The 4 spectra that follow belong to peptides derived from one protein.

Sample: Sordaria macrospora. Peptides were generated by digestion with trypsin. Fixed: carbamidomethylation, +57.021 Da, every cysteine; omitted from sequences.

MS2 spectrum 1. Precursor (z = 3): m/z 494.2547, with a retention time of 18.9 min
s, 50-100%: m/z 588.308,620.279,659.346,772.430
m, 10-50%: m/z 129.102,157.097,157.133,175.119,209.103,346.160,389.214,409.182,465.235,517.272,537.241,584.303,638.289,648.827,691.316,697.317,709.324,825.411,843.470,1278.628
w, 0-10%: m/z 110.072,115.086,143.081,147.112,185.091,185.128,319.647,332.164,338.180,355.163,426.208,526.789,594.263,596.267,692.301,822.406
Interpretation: HAAEQTALAAQVDR
Confidence in the match: very strong, 99%
Identified fragments:
m/z 110.07: H immonium
m/z 115.09: int AA-CO
m/z 143.08: int AA
m/z 157.13: int AL-CO
m/z 175.12: y_1
m/z 185.13: int AL
m/z 209.10: b_2
m/z 319.65: b_6 2+
m/z 346.16: b_7-H2O 2+
m/z 355.16: b_7 2+
m/z 389.21: y_3
m/z 409.18: b_4
m/z 517.27: y_4
m/z 537.24: b_5
m/z 588.31: y_5
m/z 620.28: b_6-H2O
m/z 638.29: b_6
m/z 659.35: y_6
m/z 691.32: b_7-H2O
m/z 692.30: b_7-NH3
m/z 709.32: b_7
m/z 772.43: y_7
m/z 822.41: b_8
m/z 843.47: y_8

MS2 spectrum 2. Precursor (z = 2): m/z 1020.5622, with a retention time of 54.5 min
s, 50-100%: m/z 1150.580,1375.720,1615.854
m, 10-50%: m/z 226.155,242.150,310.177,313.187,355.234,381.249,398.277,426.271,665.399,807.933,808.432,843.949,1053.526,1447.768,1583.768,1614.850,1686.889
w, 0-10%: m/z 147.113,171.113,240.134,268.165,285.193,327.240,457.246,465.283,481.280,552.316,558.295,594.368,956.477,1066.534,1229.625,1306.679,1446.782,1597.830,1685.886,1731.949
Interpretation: GLALAPAAPKPPPTAETFYK
Confidence in the match: very strong, 99%
Identified fragments:
m/z 147.11: y_1
m/z 171.11: b_2
m/z 226.16: int PK
m/z 240.13: int APA
m/z 242.15: b_3
m/z 310.18: y_2
m/z 327.24: a_4
m/z 355.23: b_4
m/z 398.28: a_5
m/z 426.27: b_5
m/z 457.25: y_3
m/z 465.28: int PAAPK
m/z 558.30: y_4
m/z 594.37: b_7
m/z 665.40: b_8
m/z 807.93: y_15 2+
m/z 956.48: y_8
m/z 1053.53: y_9
m/z 1150.58: y_10
m/z 1375.72: y_12
m/z 1446.78: y_13
m/z 1597.83: y_15-NH3
m/z 1614.85: y_15
m/z 1615.85: y_15 iso1
m/z 1685.89: y_16

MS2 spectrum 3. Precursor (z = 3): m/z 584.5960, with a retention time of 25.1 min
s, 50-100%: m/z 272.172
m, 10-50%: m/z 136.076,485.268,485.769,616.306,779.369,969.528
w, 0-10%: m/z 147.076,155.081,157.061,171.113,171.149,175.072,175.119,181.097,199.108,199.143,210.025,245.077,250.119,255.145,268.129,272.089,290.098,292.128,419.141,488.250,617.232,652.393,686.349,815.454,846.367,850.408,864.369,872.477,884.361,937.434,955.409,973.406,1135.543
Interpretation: SSDEPTPTSAYQTDPR
Confidence in the match: very strong, 99%
Identified fragments:
m/z 136.08: Y immonium
m/z 147.08: a_2
m/z 157.06: b_2-H2O
m/z 171.11: int PT-CO
m/z 175.07: b_2
m/z 175.12: y_1
m/z 181.10: int PT-H2O
m/z 199.11: int PT
m/z 245.08: int DE
m/z 255.15: y_2-NH3
m/z 272.09: b_3-H2O
m/z 272.17: y_2
m/z 290.10: b_3
m/z 292.13: int YQ
m/z 419.14: b_4
m/z 488.25: y_4
m/z 616.31: y_5
m/z 617.23: b_6
m/z 779.37: y_6
m/z 850.41: y_7
m/z 884.36: b_9-H2O
m/z 937.43: y_8
m/z 955.41: b_10-H2O
m/z 973.41: b_10
m/z 1135.54: y_10

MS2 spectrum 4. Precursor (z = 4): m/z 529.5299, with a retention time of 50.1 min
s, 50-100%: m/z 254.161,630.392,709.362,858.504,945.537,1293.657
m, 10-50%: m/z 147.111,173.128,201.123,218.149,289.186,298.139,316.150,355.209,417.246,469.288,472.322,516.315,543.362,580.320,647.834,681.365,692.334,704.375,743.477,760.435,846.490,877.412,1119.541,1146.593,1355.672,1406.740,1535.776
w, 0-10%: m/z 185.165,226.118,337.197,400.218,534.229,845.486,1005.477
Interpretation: RPTPQELFDRDPFVQAAK
Confidence in the match: very strong, 99%
Identified fragments:
m/z 147.11: y_1
m/z 201.12: y_2-NH3
m/z 218.15: y_2
m/z 226.12: int PQ
m/z 254.16: b_2
m/z 289.19: y_3
m/z 337.20: b_3-H2O
m/z 355.21: b_3
m/z 400.22: y_4-NH3
m/z 417.25: y_4
m/z 516.32: y_5
m/z 534.23: int FDRD
m/z 580.32: b_5
m/z 681.37: a_6
m/z 692.33: b_6-NH3
m/z 709.36: b_6
m/z 760.44: y_7
m/z 1146.59: y_10
m/z 1293.66: y_11
m/z 1355.67: b_11
m/z 1406.74: y_12
m/z 1535.78: y_13

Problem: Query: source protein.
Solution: MEK2 (mek2, A0A8S8ZHY0).

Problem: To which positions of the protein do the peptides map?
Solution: GLALAPAAPKPPPTAETFYK (17-36), RPTPQELFDRDPFVQAAK (313-330), SSDEPTPTSAYQTDPR (367-382), HAAEQTALAAQVDR (383-396).

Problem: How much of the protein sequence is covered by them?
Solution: The peptides cover 68 of the 405 residues, i.e. 17%.